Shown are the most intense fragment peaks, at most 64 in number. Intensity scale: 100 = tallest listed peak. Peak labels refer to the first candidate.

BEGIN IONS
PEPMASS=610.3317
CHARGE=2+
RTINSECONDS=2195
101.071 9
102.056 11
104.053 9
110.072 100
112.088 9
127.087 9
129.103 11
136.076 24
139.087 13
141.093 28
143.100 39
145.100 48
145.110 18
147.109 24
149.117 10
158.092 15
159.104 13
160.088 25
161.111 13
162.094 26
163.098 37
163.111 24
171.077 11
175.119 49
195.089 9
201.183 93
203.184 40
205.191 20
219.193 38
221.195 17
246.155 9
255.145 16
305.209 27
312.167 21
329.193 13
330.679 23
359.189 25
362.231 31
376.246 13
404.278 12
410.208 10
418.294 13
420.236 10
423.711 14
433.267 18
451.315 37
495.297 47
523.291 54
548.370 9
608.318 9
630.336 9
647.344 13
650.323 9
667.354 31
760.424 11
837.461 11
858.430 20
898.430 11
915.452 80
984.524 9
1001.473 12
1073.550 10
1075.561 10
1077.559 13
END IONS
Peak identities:
y1 175.12
y3 329.19
y6 630.34
y8 858.43
b1 362.23
b4 647.34
b5 760.42
y1-NH3 158.09
y2-NH3 255.15
y3-NH3 312.17
Imm-M 104.05
Imm-R-NH3 112.09
cleaved tag 305.21
Putative IDs:
  [+304.2054]-GPMGLMGPR 80%
Measured neutral mass: 1218.649 Da

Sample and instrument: In terms of species, the sample is from Homo sapiens. Conditions of this sample: material: uterosacral ligament connective tissue. Digest: trypsin. MS instrument: Q Exactive.